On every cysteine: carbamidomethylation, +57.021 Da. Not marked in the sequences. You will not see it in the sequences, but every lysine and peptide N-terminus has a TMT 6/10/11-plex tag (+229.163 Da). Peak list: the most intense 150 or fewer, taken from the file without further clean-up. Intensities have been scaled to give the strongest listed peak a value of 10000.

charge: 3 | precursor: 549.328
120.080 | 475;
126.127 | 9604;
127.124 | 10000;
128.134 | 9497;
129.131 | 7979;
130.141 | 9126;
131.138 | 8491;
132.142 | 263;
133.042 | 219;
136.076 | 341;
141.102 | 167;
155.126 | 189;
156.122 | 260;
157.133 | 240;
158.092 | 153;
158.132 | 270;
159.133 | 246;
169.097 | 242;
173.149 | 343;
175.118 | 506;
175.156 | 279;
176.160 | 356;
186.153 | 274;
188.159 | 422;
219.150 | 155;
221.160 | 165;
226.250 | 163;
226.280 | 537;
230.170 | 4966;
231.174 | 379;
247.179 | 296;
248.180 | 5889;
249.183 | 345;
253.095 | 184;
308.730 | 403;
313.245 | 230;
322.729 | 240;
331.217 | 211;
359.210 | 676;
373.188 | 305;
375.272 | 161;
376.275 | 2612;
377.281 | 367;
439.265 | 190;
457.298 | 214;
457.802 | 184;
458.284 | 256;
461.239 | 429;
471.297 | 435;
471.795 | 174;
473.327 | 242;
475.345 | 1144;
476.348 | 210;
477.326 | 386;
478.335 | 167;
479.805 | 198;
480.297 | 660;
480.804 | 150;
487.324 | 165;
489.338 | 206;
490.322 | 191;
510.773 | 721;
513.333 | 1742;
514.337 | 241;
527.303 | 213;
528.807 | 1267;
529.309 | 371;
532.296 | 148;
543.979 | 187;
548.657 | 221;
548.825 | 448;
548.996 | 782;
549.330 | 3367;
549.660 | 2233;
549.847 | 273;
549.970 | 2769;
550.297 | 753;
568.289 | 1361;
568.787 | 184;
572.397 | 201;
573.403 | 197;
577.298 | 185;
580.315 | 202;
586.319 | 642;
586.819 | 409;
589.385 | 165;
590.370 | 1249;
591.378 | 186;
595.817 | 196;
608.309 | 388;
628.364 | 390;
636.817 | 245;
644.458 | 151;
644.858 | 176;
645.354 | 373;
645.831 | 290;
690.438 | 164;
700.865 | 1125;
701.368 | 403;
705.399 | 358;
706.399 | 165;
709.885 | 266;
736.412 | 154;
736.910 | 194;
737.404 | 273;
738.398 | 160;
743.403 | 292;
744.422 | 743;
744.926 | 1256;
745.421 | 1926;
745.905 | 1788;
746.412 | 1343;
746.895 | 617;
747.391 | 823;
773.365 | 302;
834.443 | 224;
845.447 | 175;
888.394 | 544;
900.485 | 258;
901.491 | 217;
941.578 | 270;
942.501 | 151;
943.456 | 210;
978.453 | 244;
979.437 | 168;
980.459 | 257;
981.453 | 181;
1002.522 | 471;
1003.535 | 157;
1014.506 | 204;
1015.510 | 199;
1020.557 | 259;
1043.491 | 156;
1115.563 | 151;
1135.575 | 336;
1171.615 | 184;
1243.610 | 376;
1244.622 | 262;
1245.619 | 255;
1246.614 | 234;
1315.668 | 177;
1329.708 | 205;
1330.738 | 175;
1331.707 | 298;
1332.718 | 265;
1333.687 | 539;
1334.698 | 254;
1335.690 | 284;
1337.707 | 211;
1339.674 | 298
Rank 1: GKPAEN(deam)DVK
ID confidence: 0.99
Modified residues: deamidation on N6; Calculated mass: 1644.9655 Da; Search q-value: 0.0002; Taxon: Homo sapiens; Neutral mass: 1644.962 Da; Order not fixed by the main ion series: G1-K2, P3-A4
Annotation:
ion	m/z
y1 +K	376.275
y2 +V	475.345
y3 +D	590.370
y4 +N(deam)	705.399
y5 +E	834.443
y7 +PA	1002.522
b2 +GK	644.458
b2²⁺	322.729
b5 +PAE	941.578
b5²⁺	471.297
b6²⁺ +N(deam)	528.807
b7 +D	1171.615
b7²⁺	586.319
parent³⁺	549.330
tag ion	230.170
reporter	126.127
reporter	127.124
reporter	128.134
reporter	129.131
reporter	130.141
reporter	131.138
reporter 13C	132.142
tag ion 13C	231.174
y1 13C	377.281
b5²⁺ 13C	471.795
y2 13C	476.348
b6²⁺ 13C	529.309
parent³⁺ 13C	549.660
b7²⁺ 13C	586.819
y3 13C	591.378
y4 13C	706.399

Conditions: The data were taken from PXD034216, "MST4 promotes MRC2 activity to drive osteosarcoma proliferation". The sample comes from Homo sapiens. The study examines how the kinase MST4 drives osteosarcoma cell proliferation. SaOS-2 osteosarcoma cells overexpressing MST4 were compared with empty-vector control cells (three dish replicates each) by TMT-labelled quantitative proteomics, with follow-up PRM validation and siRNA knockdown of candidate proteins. Sample details: strain: SaOS-2; material: osteosarcoma cells; tmt mix: MST4 overexpression and empty vector control, three replicates each. The protein sample was treated with trypsin for digestion. For these measurements the instrument was Orbitrap Fusion and fragmentation was done by HCD.